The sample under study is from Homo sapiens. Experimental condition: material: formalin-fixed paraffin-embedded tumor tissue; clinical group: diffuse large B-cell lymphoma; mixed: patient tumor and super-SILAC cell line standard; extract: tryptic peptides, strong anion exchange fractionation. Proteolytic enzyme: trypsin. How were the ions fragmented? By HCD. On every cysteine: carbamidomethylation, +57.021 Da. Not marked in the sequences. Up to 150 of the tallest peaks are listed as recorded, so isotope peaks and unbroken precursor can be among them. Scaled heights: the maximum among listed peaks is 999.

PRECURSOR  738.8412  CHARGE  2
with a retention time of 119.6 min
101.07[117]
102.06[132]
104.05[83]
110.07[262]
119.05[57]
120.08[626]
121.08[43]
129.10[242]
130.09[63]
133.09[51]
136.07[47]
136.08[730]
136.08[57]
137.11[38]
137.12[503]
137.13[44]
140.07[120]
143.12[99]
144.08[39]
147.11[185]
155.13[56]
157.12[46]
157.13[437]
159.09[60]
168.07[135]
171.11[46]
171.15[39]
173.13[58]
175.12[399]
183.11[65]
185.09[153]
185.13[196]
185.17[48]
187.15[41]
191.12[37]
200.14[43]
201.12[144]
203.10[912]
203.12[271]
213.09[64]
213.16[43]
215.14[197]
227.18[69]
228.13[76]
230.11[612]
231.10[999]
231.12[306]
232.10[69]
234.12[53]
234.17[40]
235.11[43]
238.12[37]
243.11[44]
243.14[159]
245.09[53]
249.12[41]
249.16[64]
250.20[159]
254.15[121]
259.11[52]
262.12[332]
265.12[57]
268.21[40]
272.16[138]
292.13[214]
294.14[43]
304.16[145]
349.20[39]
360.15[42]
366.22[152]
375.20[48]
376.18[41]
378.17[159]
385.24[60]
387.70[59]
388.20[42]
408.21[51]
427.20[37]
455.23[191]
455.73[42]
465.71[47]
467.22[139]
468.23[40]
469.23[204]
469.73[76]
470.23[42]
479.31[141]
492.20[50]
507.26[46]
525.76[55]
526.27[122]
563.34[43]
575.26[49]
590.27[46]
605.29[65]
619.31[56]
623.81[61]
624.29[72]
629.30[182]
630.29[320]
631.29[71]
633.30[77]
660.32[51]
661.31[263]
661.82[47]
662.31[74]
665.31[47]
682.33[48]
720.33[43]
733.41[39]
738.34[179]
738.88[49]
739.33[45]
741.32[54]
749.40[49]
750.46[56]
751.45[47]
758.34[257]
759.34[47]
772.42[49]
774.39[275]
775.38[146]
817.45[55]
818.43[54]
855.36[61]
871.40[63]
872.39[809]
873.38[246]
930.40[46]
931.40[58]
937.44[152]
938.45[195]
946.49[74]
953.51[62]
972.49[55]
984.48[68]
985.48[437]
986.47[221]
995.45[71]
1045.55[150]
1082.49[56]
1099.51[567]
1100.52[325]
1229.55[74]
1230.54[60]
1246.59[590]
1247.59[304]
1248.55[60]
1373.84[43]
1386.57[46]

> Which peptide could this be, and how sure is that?
1) TEFNLNQYYQ[+0.9840]R: 99%

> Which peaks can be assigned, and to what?
imm Q: 101.07
imm E: 102.06
imm F: 120.08
imm F iso1: 121.08
imm Y: 136.08
y1: 175.12
internal NL-CO: 200.14
a2: 203.10
b2-H2O: 213.09
internal NL: 228.13
b2: 231.10
b2 iso1: 232.10
internal FN-CO: 234.12
internal NQ: 243.11
internal FN: 262.12
internal QY: 292.13
y2: 304.16
b3-H2O: 360.15
internal FNL: 375.20
b3: 378.17
y3: 467.22
y3 iso1: 468.23
b4: 492.20
b5: 605.29
y9²⁺: 623.81
y4: 630.29
y4 iso1: 631.29
y5-NH3: 741.32
y5: 758.34
y5 iso1: 759.34
y6-NH3: 855.36
y6: 872.39
y7: 985.48
y8-NH3: 1082.49
y8: 1099.51
y8 iso1: 1100.52
y9-NH3: 1229.55
y9: 1246.59
y9 iso1: 1247.59

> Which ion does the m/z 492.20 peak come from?
You are looking at b4 at m/z 492.20, which corresponds to the first 4 residues (TEFN), charge 1+.

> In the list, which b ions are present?
b2, b3, b4 and b5.

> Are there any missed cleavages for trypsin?
No missed sites.

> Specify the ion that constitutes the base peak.
The peak at m/z 231.10 is b2: the first 2 residues (TE), charge 1+.